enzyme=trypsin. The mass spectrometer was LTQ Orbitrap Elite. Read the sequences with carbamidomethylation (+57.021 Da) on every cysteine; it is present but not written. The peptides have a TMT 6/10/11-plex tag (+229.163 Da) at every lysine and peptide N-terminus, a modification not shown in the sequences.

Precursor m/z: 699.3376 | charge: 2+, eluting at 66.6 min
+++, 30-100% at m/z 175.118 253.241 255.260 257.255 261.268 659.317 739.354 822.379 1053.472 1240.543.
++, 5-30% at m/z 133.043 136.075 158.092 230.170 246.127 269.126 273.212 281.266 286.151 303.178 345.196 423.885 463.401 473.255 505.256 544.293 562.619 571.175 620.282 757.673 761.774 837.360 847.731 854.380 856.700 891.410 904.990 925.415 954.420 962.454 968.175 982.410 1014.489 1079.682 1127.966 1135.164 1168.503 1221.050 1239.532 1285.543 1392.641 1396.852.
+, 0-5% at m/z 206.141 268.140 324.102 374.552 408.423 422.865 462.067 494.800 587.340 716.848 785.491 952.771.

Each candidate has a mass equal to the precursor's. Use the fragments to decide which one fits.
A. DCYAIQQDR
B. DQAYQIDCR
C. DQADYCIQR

The answer is C, DQADYCIQR. Count of matched b and y ions: 3 for A, 7 for B and 12 for C.

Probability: 0.99
Peaks accounted for:
- 659.317: b4
- 739.354: y5
- 1053.472: y8
- 175.118: y1
- 822.379: b5
- 230.170: cleaved tag
- 954.420: a6
- 982.410: b6
- 136.075: Imm-Y
- 345.196: b1
- 133.043: Imm-C(cam)
- 473.255: b2
- 286.151: y2-NH3
- 544.293: b3
- 925.415: y7
- 158.092: y1-NH3
- 303.178: y2
- 854.380: y6
- 837.360: y6-NH3